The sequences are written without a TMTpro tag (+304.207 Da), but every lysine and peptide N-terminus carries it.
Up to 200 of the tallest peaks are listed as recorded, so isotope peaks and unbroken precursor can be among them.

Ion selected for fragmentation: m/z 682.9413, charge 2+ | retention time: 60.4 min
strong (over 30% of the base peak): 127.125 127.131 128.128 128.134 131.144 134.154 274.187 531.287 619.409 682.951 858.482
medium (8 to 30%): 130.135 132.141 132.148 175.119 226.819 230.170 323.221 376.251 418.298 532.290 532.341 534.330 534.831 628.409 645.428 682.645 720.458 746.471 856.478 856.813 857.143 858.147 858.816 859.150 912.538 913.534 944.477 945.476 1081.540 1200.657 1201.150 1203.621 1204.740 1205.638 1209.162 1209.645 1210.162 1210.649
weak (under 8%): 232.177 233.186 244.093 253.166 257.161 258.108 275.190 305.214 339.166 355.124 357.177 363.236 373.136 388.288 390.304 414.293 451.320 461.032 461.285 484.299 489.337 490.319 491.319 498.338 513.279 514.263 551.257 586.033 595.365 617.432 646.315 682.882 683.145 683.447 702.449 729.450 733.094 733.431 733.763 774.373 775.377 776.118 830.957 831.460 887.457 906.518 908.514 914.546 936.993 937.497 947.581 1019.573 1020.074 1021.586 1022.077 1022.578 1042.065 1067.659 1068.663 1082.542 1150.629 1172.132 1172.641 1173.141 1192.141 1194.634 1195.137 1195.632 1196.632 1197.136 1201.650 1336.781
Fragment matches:
- y1, 451.320
- y3, 619.409
- y4, 720.458
- y6, 947.581
- b1, 418.298
- b2, 532.341
- b3, 645.428
- b4, 746.471
- y4-H2O, 702.449
- b4-NH3, 729.450
- a1, 390.304
- a3, 617.432
- cleaved tag, 305.214
- reporter ion, 127.125
- reporter ion, 127.131
- reporter ion, 128.128
- reporter ion, 128.134
- reporter ion, 130.135
- reporter ion, 131.144
- reporter ion, 132.141
- reporter ion, 132.148
- reporter ion, 134.154
Ranked matches:
1. LNITPAK - very likely
Molecular formula: C50[13C]14H111N11[15N]4O16 | Theoretical neutral mass: 1363.8684 Da | Precursor neutral mass: 1363.868 Da | Order not shown by the fragments: P5-A6
Probable second peptide in the scan: ALRPLPDKFHGLQDQEVR (4+), giving y1 175.119, y2 274.187, b2 489.337, y4 531.287, y5 646.315, y6 774.373, y7 887.457, y8 944.477, b7 1067.659, y9 1081.540

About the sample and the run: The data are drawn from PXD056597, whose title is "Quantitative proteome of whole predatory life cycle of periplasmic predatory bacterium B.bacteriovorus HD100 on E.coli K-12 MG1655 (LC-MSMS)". The origin of the sample is Bdellovibrio bacteriovorus HD100. Sample conditions: strain: HD100 and K-12 MG1655; material: cell pellet; genotype: wild type; medium: Ca/HEPES buffer. Proteolysis: trypsin. Source instrument: Orbitrap Fusion Lumos.